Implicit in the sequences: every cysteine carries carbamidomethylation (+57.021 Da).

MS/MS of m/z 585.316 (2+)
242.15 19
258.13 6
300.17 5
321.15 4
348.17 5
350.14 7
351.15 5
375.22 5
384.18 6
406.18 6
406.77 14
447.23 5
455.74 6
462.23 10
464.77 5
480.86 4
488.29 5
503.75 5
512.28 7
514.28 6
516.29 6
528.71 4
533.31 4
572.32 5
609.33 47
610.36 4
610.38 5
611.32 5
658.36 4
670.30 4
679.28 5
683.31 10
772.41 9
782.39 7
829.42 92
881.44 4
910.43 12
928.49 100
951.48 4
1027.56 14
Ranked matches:
1. AAVVGYPHDIK, probability 0.99
Calculated mass: 1168.6241 Da | Source protein: Acetyl-coenzyme A synthetase (acsA, Q9A2I0) | Location: 544-554 | Order taken from the database: I10-K11
Labelled peaks:
242.15 19 b3+
258.13 6 ?
300.17 5 ?
321.15 4 ?
348.17 5 ?
350.14 7 ?
351.15 5 ?
375.22 5 y3+
384.18 6 ?
406.18 6 ?
406.77 14 ?
447.23 5 ?
455.74 6 y8-H2O++
462.23 10 ?
464.77 5 ?
480.86 4 ?
488.29 5 ?
503.75 5 ?
512.28 7 y4+
514.28 6 y9++
516.29 6 ?
528.71 4 ?
533.31 4 ?
572.32 5 ?
609.33 47 y5+
610.36 4 ?
610.38 5 ?
611.32 5 ?
658.36 4 b7+
670.30 4 ?
679.28 5 ?
683.31 10 ?
772.41 9 y6+
782.39 7 ?
829.42 92 y7+
881.44 4 ?
910.43 12 b9+
928.49 100 y8+
951.48 4 ?
1027.56 14 y9+

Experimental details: Species sampled: Caulobacter vibrioides NA1000. Sample conditions: strain: NA1000; medium: PYE. For digestion, trypsin was used. Acquisition was done on timsTOF Pro.